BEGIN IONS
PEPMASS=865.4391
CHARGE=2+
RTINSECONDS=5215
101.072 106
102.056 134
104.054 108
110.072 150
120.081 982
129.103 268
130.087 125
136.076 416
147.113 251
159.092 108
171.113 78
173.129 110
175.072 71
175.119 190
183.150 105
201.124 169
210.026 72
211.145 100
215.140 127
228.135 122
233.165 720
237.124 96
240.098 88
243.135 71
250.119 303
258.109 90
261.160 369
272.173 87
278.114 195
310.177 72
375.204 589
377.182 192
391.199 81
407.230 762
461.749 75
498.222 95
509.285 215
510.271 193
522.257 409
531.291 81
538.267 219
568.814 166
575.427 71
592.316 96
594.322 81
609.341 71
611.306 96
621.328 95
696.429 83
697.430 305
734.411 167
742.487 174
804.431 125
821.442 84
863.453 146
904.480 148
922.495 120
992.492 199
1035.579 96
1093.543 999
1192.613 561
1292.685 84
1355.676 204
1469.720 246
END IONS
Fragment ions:
- 147.113: y1 +K
- 310.177: y2 +Y
- 407.230: y3 +P
- 522.257: y4 +D
- 621.328: y5 +V
- 734.411: y6 +L
- 863.453: y7 +E
- 992.492: y8 +E
- 1093.543: y9 +T
- 1192.613: y10 +V
- 1355.676: y11 +Y
- 1469.720: y12 +N
- 261.160: b2 +FL
- 375.204: b3 +N
- 538.267: b4 +Y
- 129.103: y1-H2O
- 130.087: y1-NH3
- 233.165: a2
- 510.271: a4
- 173.129: VT-CO internal
- 201.124: VT internal
- 215.140: EL-CO internal
- 228.135: LN internal
- 243.135: EL internal
- 250.119: NY-CO internal
- 278.114: NY internal
- 377.182: NYV internal
- 391.199: LNY internal
- 102.056: immonium E
- 120.081: immonium F
- 136.076: immonium Y
Ranking: {"FLNYVTEELVDPYK": 0.99}
Mods: none | Explained intensity: 72% | Protein match: Large neutral amino acids transporter small subunit 2 (SLC7A8, Q9UHI5) | Neutral mass: 1728.864 Da

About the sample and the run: Material from Homo sapiens was analysed. Conditions of this sample: material: kidney tissue; method: LC-MS/MS, Q Exactive HF. Fragmentation mode: HCD.